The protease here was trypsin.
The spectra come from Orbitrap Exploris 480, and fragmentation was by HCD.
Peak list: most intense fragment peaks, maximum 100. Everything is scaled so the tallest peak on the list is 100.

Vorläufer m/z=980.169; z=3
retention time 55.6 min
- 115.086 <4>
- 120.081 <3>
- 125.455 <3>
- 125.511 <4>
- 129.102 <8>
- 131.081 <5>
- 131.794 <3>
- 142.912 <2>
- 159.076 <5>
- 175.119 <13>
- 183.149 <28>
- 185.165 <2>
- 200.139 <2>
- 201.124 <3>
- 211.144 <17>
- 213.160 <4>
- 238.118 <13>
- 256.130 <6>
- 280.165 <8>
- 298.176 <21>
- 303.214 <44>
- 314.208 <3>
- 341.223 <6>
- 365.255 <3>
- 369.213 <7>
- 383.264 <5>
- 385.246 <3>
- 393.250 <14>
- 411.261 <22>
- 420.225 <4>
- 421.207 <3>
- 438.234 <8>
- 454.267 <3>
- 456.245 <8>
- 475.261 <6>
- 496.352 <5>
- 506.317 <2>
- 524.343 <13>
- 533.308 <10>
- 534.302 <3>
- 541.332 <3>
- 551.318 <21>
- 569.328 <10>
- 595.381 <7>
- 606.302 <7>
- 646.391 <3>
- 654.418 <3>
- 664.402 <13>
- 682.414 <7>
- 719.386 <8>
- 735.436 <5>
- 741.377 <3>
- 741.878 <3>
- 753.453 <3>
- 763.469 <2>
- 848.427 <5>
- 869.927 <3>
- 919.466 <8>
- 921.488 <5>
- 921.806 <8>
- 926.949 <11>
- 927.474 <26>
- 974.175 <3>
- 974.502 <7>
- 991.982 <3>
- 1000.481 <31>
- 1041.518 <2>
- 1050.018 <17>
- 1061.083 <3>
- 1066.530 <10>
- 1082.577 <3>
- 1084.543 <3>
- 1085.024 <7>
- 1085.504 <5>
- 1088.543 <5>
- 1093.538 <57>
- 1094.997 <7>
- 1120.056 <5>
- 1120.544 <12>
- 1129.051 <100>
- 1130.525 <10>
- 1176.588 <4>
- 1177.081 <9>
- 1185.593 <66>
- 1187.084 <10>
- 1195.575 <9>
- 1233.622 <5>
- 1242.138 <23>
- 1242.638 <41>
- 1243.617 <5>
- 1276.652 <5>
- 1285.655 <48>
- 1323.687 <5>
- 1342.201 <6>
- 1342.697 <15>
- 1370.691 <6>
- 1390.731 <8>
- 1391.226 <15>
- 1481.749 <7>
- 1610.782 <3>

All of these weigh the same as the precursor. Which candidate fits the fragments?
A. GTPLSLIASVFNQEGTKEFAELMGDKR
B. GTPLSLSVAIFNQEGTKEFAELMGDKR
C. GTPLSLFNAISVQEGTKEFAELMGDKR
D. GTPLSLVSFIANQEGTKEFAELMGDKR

Pick A, GTPLSLIASVFNQEGTKEFAELMGDKR.

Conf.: 99%
Assigned peaks:
m/z 120.081: imm. F
m/z 131.081: a2
m/z 159.076: b2
m/z 175.119: y1
m/z 183.149: internal PL-28
m/z 201.124: internal LS
m/z 211.144: internal PL
m/z 238.118: b3-18
m/z 256.130: b3
m/z 280.165: internal PLS-18
m/z 298.176: internal PLS
m/z 303.214: y2
m/z 314.208: internal LSL
m/z 369.213: b4
m/z 385.246: internal SLIA
m/z 411.261: internal PLSL
m/z 438.234: b5-18
m/z 456.245: b5
m/z 475.261: y4
m/z 524.343: internal PLSLI
m/z 541.332: a6
m/z 551.318: b6-18
m/z 569.328: b6
m/z 595.381: internal PLSLIA
m/z 606.302: y5
m/z 654.418: a7
m/z 664.402: b7-18
m/z 682.414: b7
m/z 719.386: y6
m/z 735.436: b8-18
m/z 741.377: y13^2
m/z 741.878: y13^2 isotope
m/z 753.453: b8
m/z 848.427: y7
m/z 869.927: y15^2
m/z 919.466: y8
m/z 926.949: y16^2
m/z 974.175: p-18^3
m/z 974.502: p-17^3
m/z 991.982: y17-17^2
m/z 1000.481: y17^2
m/z 1041.518: y18-17^2
m/z 1050.018: y18^2
m/z 1066.530: y9
m/z 1084.543: y19-18^2
m/z 1085.024: y19-17^2
m/z 1093.538: y19^2
m/z 1120.056: y20-18^2
m/z 1120.544: y20-17^2
m/z 1129.051: y20^2
m/z 1176.588: y21-18^2
m/z 1177.081: y21-17^2
m/z 1185.593: y21^2
m/z 1195.575: y10
m/z 1233.622: y22-17^2
m/z 1242.138: y22^2
m/z 1242.638: y22^2 isotope
m/z 1276.652: y23-18^2
m/z 1285.655: y23^2
m/z 1323.687: y11
m/z 1342.201: y24^2
m/z 1342.697: y24^2 isotope
m/z 1390.731: y25^2
m/z 1391.226: y25^2 isotope
m/z 1481.749: y13
m/z 1610.782: y14